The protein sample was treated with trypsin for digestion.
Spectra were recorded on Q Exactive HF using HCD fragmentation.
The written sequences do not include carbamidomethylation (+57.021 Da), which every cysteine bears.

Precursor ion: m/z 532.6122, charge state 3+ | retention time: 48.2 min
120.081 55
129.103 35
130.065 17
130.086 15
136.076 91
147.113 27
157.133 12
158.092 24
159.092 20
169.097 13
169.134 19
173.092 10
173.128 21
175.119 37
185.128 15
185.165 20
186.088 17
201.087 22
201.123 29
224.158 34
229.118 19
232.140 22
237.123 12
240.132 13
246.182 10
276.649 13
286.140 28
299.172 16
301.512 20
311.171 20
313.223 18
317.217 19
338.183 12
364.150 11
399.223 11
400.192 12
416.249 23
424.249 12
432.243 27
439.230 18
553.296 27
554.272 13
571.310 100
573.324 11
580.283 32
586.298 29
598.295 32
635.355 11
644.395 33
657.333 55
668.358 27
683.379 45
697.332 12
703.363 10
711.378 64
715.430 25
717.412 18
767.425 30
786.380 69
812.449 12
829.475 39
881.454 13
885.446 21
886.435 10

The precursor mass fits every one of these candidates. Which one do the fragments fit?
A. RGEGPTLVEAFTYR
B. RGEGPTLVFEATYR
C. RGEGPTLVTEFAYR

Chosen: A (RGEGPTLVEAFTYR). Matched ions (b and y): 10 for A, 8 for B and 7 for C.

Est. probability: 0.99
Matched peaks:
  120.081 imm. F
  136.076 imm. Y
  158.092 y_1-17
  175.119 y_1
  338.183 y_2
  400.192 b_4
  439.230 y_3
  580.283 b_6-18
  586.298 y_4
  598.295 b_6
  657.333 y_5
  683.379 a_7
  711.378 b_7
  786.380 y_6
  885.446 y_7
Probably co-isolated: KAIEEPVNAIVDAVK (3+), giving y_1 147.113, y_2 246.182, b_3 313.223, y_3 317.217, y_4 432.243, b_5 571.310, y_6 644.395, b_6 668.358, y_7 715.430, b_7 767.425, y_8 829.475